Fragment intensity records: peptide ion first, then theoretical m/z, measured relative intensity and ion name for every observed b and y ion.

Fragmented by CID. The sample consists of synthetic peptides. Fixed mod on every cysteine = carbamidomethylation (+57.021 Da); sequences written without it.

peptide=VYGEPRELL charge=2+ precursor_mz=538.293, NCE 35
245.186:20 <y2>
263.139:330 <b2>
320.160:60 <b3>
407.227:90 <y7(2+)>
416.203:20 <b7(2+)>
449.203:390 <b4>
472.745:420 <b8(2+)>
488.759:190 <y8(2+)>
530.330:140 <y4>
627.382:770 <y5>
756.425:50 <y6>
813.446:1000 <y7>
831.400:20 <b7>
944.484:60 <b8>
976.510:40 <y8>

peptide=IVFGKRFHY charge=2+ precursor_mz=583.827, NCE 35
182.081:30 <y1>
213.160:60 <b2>
319.140:30 <y2>
360.228:10 <b3>
375.706:10 <y5(2+)>
404.217:30 <y6(2+)>
466.208:30 <y3>
477.751:780 <y7(2+)>
493.290:1000 <b8(2+)>
527.285:210 <y8(2+)>
545.345:50 <b5>
622.310:50 <y4>
701.446:30 <b6>
750.405:40 <y5>
807.426:120 <y6>
848.514:40 <b7>
954.494:230 <y7>
985.573:30 <b8>

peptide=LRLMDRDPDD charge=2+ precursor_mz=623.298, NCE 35
249.072:10 <y2>
270.192:20 <b2>
346.124:60 <y3>
366.643:10 <y6(2+)>
393.226:40 <b6(2+)>
450.740:1000 <b7(2+)>
499.266:30 <b8(2+)>
514.317:50 <b4>
556.779:510 <b9(2+)>
617.253:40 <y5>
629.344:130 <b5>
732.279:20 <y6>
785.445:30 <b6>
863.320:20 <y7>
900.472:70 <b7>
976.404:50 <y8>

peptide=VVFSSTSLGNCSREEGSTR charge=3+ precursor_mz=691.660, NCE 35
199.144:10 <b2>
520.277:20 <b5>
541.238:20 <y9(2+)>
598.260:30 <y10(2+)>
621.324:10 <b6>
626.770:140 <y11(2+)>
678.305:20 <y6>
683.312:60 <y12(2+)>
726.828:80 <y13(2+)>
777.352:90 <y14(2+)>
821.440:110 <b8>
827.380:20 <b15(2+)>
864.384:150 <y16(2+)>
937.919:1000 <y17(2+)>
987.453:20 <y18(2+)>

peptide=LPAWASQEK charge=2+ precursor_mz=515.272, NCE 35
211.144:60 <b2>
282.181:40 <b3>
410.203:30 <y7(2+)>
458.730:1000 <y8(2+)>
468.261:60 <b4>
491.246:90 <y4>
539.298:30 <b5>
562.283:220 <y5>
748.362:180 <y6>
819.400:300 <y7>
883.431:30 <b8>
916.452:90 <y8>

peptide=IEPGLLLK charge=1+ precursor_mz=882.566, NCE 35
373.281:30 <y3>
510.292:30 <b5>
623.376:120 <b6>
640.439:1000 <y6>
736.460:120 <b7>
769.482:100 <y7>

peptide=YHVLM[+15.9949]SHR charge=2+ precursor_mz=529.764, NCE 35
175.119:50 <y1>
257.145:20 <b4(2+)>
273.626:70 <y4(2+)>
301.130:830 <b2>
312.178:30 <y2>
374.178:10 <b6(2+)>
379.703:30 <y6(2+)>
399.210:100 <y3>
400.198:430 <b3>
442.708:20 <b7(2+)>
448.232:300 <y7(2+)>
513.282:120 <b4>
546.245:120 <y4>
659.329:510 <y5>
660.317:130 <b5>
747.349:30 <b6>
758.398:1000 <y6>
884.408:60 <b7>

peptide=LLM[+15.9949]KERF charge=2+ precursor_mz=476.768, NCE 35
166.086:30 <y1>
227.175:190 <b2>
290.166:40 <y4(2+)>
322.187:180 <y2>
363.684:1000 <y5(2+)>
374.211:100 <b3>
394.228:330 <b6(2+)>
420.226:540 <y6(2+)>
451.230:320 <y3>
502.306:30 <b4>
579.325:540 <y4>
631.348:50 <b5>
726.360:530 <y5>
787.449:10 <b6>
839.444:30 <y6>

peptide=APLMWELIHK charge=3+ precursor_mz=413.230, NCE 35
169.097:118 <b2>
199.132:29 <y3(2+)>
255.674:147 <y4(2+)>
284.172:29 <y2>
397.256:118 <y3>
478.755:147 <y7(2+)>
510.340:147 <y4>
535.297:971 <y8(2+)>
583.823:1000 <y9(2+)>
599.301:29 <b5>
639.382:29 <y5>
728.344:88 <b6>
825.462:59 <y6>

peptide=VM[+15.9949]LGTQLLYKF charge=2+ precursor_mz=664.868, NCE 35
247.111:340 <b2>
294.181:550 <y2>
342.210:20 <y5(2+)>
360.195:160 <b3>
406.239:30 <y6(2+)>
417.217:40 <b4>
456.763:20 <y7(2+)>
457.245:540 <y3>
518.264:130 <b5>
541.816:20 <y9(2+)>
570.329:270 <y4>
582.328:140 <b10(2+)>
615.334:180 <y10(2+)>
646.323:170 <b6>
683.413:130 <y5>
759.407:180 <b7>
811.471:90 <y6>
872.491:540 <b8>
912.519:110 <y7>
969.540:490 <y8>
1035.554:1000 <b9>
1082.625:850 <y9>
1163.649:30 <b10>
1229.660:10 <y10>

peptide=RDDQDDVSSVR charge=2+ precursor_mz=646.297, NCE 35
272.135:120 <b2>
274.187:20 <y2>
315.628:50 <b5(2+)>
361.219:20 <y3>
387.162:510 <b3>
422.675:10 <b7(2+)>
448.251:50 <y4>
515.221:40 <b4>
547.320:1000 <y5>
630.248:480 <b5>
662.347:430 <y6>
745.275:910 <b6>
777.374:30 <y7>
844.343:70 <b7>
905.432:460 <y8>
931.375:50 <b8>
1018.407:70 <b9>
1020.459:170 <y9>
1117.476:130 <b10>
1135.486:70 <y10>

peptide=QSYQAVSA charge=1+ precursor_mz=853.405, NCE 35
379.161:40 <b3>
475.251:30 <y5>
507.220:70 <b4>
578.257:160 <b5>
638.314:60 <y6>
677.325:1000 <b6>
725.346:20 <y7>
764.357:420 <b7>

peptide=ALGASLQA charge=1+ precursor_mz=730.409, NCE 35
218.114:30 <y2>
242.150:40 <b3>
313.187:40 <b4>
331.198:60 <y3>
400.219:170 <b5>
418.230:70 <y4>
489.267:30 <y5>
513.303:650 <b6>
546.288:200 <y6>
641.362:1000 <b7>
659.372:20 <y7>

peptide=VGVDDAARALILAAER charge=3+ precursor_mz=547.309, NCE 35
175.119:30 <y1>
256.166:40 <b3>
280.164:80 <y5(2+)>
304.162:80 <y2>
336.706:100 <y6(2+)>
371.193:80 <b4>
375.199:450 <y3>
392.701:80 <b8(2+)>
428.220:260 <b9(2+)>
446.236:1000 <y4>
484.762:900 <b10(2+)>
486.219:70 <b5>
506.817:60 <y9(2+)>
542.335:10 <y10(2+)>
559.320:950 <y5>
577.854:220 <y11(2+)>
597.846:430 <b12(2+)>
628.294:20 <b7>
633.364:290 <b13(2+)>
635.367:220 <y12(2+)>
668.883:70 <b14(2+)>
672.404:630 <y6>
692.881:640 <y13(2+)>
733.404:70 <b15(2+)>
742.415:440 <y14(2+)>
770.926:590 <y15(2+)>
784.395:20 <b8>
785.488:40 <y7>
855.432:150 <b9>
856.525:80 <y8>
968.516:300 <b10>
1081.600:140 <b11>
1083.663:10 <y10>